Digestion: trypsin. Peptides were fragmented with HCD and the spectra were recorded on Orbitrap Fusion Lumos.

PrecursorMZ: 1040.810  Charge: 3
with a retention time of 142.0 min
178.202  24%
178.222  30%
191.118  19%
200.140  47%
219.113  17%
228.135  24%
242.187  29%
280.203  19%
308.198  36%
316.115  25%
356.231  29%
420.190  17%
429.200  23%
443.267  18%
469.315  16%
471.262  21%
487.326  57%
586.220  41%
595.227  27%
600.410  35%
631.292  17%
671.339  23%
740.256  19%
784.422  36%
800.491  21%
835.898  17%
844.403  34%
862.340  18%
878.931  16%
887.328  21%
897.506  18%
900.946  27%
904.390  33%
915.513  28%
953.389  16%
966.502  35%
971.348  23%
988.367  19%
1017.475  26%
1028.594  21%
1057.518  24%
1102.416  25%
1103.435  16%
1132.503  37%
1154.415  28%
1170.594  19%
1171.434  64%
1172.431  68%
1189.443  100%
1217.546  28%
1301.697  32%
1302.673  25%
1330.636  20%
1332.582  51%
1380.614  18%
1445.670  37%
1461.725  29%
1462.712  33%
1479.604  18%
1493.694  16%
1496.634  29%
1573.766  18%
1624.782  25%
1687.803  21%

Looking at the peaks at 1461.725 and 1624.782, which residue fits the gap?
The distance between the peaks is 163.057, which fits the residue mass of tyrosine (Y), 163.063.

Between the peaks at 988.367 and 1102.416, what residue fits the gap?
Difference 114.049, in line with asparagine (N) (residue mass 114.043).

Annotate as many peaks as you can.
y(4): 487.326
y(5): 600.410
y(7): 800.491
y(8): 915.513
y(9): 1028.594
y(12): 1301.697
y(13): 1461.725
y(14): 1624.782
y(17)^2: 966.502
b(2): 219.113
b(4): 420.190
b(6): 740.256
b(7): 887.328
b(8): 988.367
b(9): 1102.416
b(10): 1189.443
b(13): 1496.634
y(4)-H2O: 469.315
y(8)-H2O: 897.506
b(8)-NH3: 971.348
b(10)-H2O: 1171.434
b(10)-NH3: 1172.431
b(13)-NH3: 1479.604
a(2): 191.118
NI-CO internal: 200.140
NI internal: 228.135
LK internal: 242.187
PPL internal: 308.198
DAE internal: 316.115
LKN internal: 356.231
EIDA internal: 429.200
PPLY internal: 471.262
PPLYC[Carbamidomethyl] internal: 631.292

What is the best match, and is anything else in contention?
FASNC[Carbamidomethyl]C[Carbamidomethyl]FTNSPPLYC[Carbamidomethyl]GSEIDAELKNIL
Confidence: 99%